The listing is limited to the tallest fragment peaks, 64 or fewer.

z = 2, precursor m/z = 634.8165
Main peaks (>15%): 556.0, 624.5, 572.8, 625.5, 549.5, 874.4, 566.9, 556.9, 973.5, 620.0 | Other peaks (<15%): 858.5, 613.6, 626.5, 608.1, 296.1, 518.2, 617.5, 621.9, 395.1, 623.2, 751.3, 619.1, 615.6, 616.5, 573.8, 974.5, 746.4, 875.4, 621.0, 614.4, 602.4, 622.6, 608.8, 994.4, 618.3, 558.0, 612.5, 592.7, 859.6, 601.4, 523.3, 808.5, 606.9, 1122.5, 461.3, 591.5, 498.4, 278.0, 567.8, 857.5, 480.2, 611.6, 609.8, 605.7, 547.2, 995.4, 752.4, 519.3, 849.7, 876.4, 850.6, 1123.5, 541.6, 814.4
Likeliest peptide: SAHVQDIGWQK
How sure: 0.90
Alternatives: none
Modifications: none | Elemental formula: C56H85N17O17 | Calculated monoisotopic mass: 1267.6309 Da | Bonds covered: 8 of 10 | Precursor neutral mass: 1267.618 Da | Residues whose order the peaks leave open: S1-A2, D6-I7
Marked peaks: b3-H2O = 278.0; b3 = 296.1; b4 = 395.1; y3 = 461.3; y4 = 518.2; y4 M+1 = 519.3; b5 = 523.3; y9(2+) = 556.0; y6 = 746.4; b7 = 751.3; b7 M+1 = 752.4; b8 = 808.5; y7-NH3 = 857.5; y7 = 874.4; y7 M+1 = 875.4; y8 = 973.5; y8 M+1 = 974.5; b9 = 994.4; b9 M+1 = 995.4; b10 = 1122.5; b10 M+1 = 1123.5

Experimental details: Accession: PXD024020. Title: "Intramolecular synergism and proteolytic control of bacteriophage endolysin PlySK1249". Organisms in this study: Streptococcus agalactiae FSL S3-026 and Streptococcus dysgalactiae subsp. equisimilis SK1249. The sample was digested using trypsin. Fragments were measured at unit resolution, so match them within 0.5 m/z.